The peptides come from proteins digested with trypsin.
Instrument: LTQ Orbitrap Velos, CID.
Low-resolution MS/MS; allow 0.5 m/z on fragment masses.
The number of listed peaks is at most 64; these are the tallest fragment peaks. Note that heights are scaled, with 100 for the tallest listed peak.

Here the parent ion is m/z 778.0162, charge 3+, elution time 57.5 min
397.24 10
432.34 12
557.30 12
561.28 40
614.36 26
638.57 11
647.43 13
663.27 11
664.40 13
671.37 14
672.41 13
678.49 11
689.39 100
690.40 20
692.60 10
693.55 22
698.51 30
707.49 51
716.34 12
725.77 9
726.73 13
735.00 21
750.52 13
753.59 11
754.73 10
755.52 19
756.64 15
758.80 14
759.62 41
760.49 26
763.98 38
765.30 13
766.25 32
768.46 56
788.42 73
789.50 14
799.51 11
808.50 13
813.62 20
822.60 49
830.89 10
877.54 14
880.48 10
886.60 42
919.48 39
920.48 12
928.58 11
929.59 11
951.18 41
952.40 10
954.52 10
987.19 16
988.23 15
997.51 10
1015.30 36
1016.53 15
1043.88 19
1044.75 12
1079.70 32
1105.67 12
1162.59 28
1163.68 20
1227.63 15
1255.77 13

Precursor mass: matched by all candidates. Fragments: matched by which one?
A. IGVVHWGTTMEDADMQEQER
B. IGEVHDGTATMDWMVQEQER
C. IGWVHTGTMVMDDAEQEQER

It is B, IGEVHDGTATMDWMVQEQER. Matched b and y ion counts: 10 for A, 17 for B and 10 for C.

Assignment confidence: 0.99
Annotation:
m/z 432.34: y3
m/z 561.28: y4
m/z 614.36: b12^2+
m/z 671.37: y5-H2O
m/z 678.49: y17^3+
m/z 689.39: y5
m/z 698.51: b13-H2O^2+
m/z 707.49: b13^2+
m/z 726.73: y11^2+
m/z 763.98: b14-H2O^2+
m/z 788.42: y6
m/z 789.50: y6 13C
m/z 822.60: b15^2+
m/z 877.54: b16-H2O^2+
m/z 880.48: b9
m/z 886.60: b16^2+
m/z 919.48: y7
m/z 920.48: y7 13C
m/z 951.18: b17^2+
m/z 1015.30: b18^2+
m/z 1079.70: b19^2+
m/z 1105.67: y8
m/z 1227.63: b12